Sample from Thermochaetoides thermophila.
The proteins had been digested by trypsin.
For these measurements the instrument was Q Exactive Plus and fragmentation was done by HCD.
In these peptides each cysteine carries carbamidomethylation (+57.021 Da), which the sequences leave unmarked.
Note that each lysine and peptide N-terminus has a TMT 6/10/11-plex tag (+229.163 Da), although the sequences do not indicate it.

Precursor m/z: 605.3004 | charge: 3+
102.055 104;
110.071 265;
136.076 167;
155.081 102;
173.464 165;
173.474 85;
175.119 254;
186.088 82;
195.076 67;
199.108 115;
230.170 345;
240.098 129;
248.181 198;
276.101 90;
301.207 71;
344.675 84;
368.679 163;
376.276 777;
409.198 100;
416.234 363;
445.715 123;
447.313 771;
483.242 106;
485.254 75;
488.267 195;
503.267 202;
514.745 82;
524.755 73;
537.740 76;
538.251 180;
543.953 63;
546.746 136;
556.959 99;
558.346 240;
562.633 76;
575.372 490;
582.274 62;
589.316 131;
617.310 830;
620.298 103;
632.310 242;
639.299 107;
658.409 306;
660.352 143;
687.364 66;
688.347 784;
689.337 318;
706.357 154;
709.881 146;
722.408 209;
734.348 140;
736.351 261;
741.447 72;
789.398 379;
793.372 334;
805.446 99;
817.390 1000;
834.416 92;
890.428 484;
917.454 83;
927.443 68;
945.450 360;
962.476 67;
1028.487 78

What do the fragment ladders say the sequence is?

Since the precursor at m/z 605.3004 has charge 3+, its neutral mass is 1812.879 Da.

y ions, from the C-terminus, starting at water plus a proton (19.018):
y1 376.276: +357.258 = K(+229.16)
y2 447.313: +71.037 = A
y3 575.372: +128.059 = Q
y4 722.408: +147.036 = M(+15.99)
Delta mass, final y ion to intact peptide (MH+): 1091.48 = an open gap

b ions: N-terminus first, starting mass one proton (1.007):
b(n) 488.267: +487.260 = tentatively E + E, after taking off the terminal +229.16
b(n) 617.310: +129.043 = E
b(n) 688.347: +71.037 = A
b(n) 817.390: +129.043 = E
b(n) 945.450: +128.060 = Q

Between the cleavages of b 945.450 and y 722.408, by the precursor mass: 147.04 = M(+15.99)

Combined: [487.260]EAEQM(+15.99)M(+15.99)QAK. These steps give only the mass of each gap.

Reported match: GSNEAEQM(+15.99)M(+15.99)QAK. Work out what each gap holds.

- (+229.16)-GSN: calculated 487.259, observed 487.260
The peptide's calculated mass is 1812.875 Da.

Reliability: 99%
Assignments: 376.276 = y1, 447.313 = y2, 575.372 = y3, 722.408 = y4, 488.267 = b3, 617.310 = b4, 688.347 = b5, 817.390 = b6, 945.450 = b7, 558.346 = y3-17, 658.409 = y4-64, 805.446 = y5-64, 927.443 = b7-18, 1028.487 = b8-64, 589.316 = a4, 660.352 = a5, 789.398 = a6, 917.454 = a7, 276.101 = int(QM(+15.99)), 102.055 = immonium E, 230.170 = whole tag